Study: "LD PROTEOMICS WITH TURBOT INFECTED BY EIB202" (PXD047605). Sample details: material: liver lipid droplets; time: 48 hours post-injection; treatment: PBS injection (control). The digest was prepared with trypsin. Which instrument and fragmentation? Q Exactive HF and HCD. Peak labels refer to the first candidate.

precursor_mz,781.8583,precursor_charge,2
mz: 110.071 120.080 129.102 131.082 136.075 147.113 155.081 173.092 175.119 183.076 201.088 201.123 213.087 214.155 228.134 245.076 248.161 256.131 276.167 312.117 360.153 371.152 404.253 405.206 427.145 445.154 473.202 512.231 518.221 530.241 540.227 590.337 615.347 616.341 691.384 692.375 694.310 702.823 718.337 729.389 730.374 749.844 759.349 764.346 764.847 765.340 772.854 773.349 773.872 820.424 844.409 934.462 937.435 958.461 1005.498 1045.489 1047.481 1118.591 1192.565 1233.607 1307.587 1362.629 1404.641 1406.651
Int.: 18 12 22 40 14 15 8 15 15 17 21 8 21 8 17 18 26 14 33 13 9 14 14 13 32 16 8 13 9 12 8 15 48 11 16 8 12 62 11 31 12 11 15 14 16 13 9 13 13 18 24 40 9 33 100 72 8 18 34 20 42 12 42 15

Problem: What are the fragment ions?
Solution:
| m/z | ion |
|---|---|
| 175.119 | y1 |
| 276.167 | y2 |
| 405.206 | y3 |
| 615.347 | y5 |
| 729.389 | y6 |
| 844.409 | y7 |
| 958.461 | y8 |
| 1045.489 | y9 |
| 1192.565 | y10 |
| 1307.587 | y11 |
| 1404.641 | y12 |
| 702.823 | y12 2+ |
| 256.131 | b2 |
| 371.152 | b3 |
| 518.221 | b4 |
| 694.310 | y12-NH3 2+ |
| 131.082 | a1 |
| 228.134 | a2 |
| 772.854 | parent-H2O 2+ |
| 773.349 | parent-NH3 2+ |
| 213.087 | PD internal |
| 360.153 | PDF internal |
| 120.080 | imm(F) |

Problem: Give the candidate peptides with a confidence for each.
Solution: (cam)-TPDFSNDNPLETR, very likely, 85%

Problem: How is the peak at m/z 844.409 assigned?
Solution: m/z 844.409 = y7; the last 7 residues (DNPLETR), charge 1+.

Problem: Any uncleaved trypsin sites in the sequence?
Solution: Count: 0.

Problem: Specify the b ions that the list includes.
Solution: b2, b3 and b4.

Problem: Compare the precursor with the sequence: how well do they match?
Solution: The expected m/z is 781.8577, making the error +0.8 ppm.